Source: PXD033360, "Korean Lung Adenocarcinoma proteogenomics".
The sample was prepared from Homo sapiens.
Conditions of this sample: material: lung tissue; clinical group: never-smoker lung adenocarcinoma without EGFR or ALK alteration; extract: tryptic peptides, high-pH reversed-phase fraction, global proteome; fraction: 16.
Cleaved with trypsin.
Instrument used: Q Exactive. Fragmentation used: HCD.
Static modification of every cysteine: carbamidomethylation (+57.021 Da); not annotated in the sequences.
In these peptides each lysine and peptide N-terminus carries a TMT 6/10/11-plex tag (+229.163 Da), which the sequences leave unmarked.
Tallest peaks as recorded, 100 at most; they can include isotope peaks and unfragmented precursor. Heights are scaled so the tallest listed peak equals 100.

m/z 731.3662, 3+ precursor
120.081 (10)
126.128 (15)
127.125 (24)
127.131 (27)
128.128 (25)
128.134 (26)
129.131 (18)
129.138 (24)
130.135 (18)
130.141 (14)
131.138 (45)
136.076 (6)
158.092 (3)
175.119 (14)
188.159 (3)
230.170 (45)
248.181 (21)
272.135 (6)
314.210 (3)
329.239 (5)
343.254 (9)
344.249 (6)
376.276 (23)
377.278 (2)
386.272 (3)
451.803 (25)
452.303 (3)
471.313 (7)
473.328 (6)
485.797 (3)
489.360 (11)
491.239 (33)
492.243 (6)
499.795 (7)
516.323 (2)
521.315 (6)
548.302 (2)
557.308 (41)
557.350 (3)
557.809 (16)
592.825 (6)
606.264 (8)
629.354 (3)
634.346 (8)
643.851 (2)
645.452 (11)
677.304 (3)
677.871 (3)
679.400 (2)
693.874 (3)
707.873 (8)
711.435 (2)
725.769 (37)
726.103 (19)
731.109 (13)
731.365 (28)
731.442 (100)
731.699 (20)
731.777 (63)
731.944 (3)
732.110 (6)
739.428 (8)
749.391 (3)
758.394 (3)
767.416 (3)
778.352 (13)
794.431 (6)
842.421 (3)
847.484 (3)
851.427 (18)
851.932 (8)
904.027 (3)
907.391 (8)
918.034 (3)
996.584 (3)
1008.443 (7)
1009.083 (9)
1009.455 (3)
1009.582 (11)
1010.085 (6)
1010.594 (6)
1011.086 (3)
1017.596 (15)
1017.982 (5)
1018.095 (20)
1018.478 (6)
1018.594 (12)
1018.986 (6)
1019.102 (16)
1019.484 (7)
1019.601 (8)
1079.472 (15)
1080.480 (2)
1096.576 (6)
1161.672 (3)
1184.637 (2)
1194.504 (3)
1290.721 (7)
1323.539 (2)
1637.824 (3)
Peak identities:
175.12	y1
491.24	y4
606.26	y5
677.30	y6
778.35	y7
907.39	y8
1008.44	y9
1079.47	y10
1194.50	y11
1323.54	y12
343.25	b1
471.31	b2
314.21	b3++
499.80	b6++
557.31	b7++
1184.64	b8
592.83	b8++
707.87	b10++
758.39	b11++
851.43	b13++
158.09	y1-NH3
272.14	y2-NH3
739.43	b4-NH3
1096.58	b7-NH3
548.30	b7-H2O++
634.35	b9-H2O++
749.39	b11-H2O++
842.42	b13-H2O++
731.37	precursor+++
230.17	intact tag
126.13	reporter
127.13	reporter
127.13	reporter
128.13	reporter
128.13	reporter
129.13	reporter
129.14	reporter
130.14	reporter
130.14	reporter
131.14	reporter
492.24	y4 isotope
557.81	b7++ isotope
731.70	precursor+++ isotope
851.93	b13++ isotope
1009.46	y9 isotope
1080.48	y10 isotope
Suggested sequence: LQRELEDATETADAMNR (prob. 0.99)
Mods: only the fixed ones; Theoretical neutral mass: 2191.0742 Da; Precursor mass error: +1.2 ppm; Intensity explained: 52%; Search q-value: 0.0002; Organism: Homo sapiens; Neutral mass: 2191.077 Da; Residues the ladder does not order: E4-L5, A14-N16